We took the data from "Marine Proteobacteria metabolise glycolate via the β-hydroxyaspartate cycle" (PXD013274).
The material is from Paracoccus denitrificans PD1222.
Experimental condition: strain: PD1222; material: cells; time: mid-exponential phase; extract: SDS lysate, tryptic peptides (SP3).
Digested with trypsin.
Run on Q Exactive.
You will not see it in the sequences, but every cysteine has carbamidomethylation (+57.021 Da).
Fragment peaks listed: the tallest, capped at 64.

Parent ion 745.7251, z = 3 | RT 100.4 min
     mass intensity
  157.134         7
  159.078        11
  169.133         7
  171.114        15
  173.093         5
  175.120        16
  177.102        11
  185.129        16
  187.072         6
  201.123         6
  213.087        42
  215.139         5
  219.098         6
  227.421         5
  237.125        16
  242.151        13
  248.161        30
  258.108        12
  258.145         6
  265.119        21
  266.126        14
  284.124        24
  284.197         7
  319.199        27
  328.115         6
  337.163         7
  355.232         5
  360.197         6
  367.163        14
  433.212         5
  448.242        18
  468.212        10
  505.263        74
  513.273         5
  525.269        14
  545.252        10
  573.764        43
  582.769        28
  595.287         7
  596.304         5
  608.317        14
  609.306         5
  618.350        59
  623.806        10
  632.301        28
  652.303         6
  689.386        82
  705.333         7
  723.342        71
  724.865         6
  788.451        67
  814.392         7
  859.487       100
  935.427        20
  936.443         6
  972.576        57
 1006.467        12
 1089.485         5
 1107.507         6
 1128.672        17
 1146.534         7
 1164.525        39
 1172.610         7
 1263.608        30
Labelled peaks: y2 at 248.161; y3 at 319.199; y4 at 448.242; y5 at 505.263; y6 at 618.350; y7 at 689.386; y8 at 788.451; y9 at 859.487; y10 at 972.576; y12 at 1128.672; b3 at 266.126; b4 at 337.163; b7 at 608.317; b8 at 723.342; b10 at 935.427; b10++ at 468.212; b11 at 1006.467; b12 at 1107.507; b13 at 1164.525; b13++ at 582.769; b14 at 1263.608; b14++ at 632.301; b8-H2O at 705.333; b12-H2O at 1089.485; b12-H2O++ at 545.252; b13-H2O at 1146.534; b13-H2O++ at 573.764; internal LA-CO at 157.134; internal GT at 159.078; internal AV at 171.114; internal AT at 173.093; internal LA at 185.129; internal DA at 187.072; internal DP at 213.087; internal TL at 215.139; internal AVA at 242.151; internal GEA at 258.108; internal TGV at 258.145; internal PDA at 284.124; internal VLA at 284.197; internal DPD at 328.115; internal LAVA at 355.232
Best match: AGHAGTLDPDATGVLAVALGEATK (confidence 99%)
Molecular formula: C96H159N27O34
Calculated mass: 2234.1543 Da
Matched intensity: 85%
Bond coverage: 17 of 23
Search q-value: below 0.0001
Protein: tRNA pseudouridine synthase B (truB, A1B5U1)
Position in protein: 39-62
Neutral mass: 2234.153 Da